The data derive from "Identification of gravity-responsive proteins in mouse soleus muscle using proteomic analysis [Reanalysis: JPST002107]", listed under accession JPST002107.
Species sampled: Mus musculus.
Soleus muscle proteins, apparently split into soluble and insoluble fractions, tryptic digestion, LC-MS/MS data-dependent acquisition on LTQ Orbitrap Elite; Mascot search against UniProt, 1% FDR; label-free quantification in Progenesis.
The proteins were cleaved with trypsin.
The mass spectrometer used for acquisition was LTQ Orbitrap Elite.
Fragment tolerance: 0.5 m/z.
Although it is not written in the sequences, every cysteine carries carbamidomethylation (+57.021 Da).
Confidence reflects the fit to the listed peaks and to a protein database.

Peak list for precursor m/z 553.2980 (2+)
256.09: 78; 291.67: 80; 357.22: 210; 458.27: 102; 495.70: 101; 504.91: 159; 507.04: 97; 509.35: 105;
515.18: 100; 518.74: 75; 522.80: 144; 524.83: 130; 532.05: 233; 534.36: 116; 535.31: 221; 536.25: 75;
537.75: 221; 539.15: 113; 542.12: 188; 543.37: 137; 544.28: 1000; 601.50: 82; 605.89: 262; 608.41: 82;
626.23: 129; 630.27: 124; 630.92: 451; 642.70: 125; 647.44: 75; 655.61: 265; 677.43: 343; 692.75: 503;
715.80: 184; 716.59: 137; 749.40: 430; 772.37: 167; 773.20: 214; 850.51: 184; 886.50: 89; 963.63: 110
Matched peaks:
- y6, 749.40
- y7, 850.51
- y8, 963.63
- b2, 256.09
- b3, 357.22
- parent-H2O 2+, 544.28
Top hit: [Carbamyl]-VLTPDLYNK [85%]
Molecular formula: C50H80N12O16; Theoretical neutral mass: 1104.5815 Da; Share of listed intensity explained: 26%; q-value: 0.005; From protein: Creatine kinase M-type (Ckm, P07310); Protein positions: 33-41; Neutral mass: 1104.581 Da; Order taken from the database: P4-K9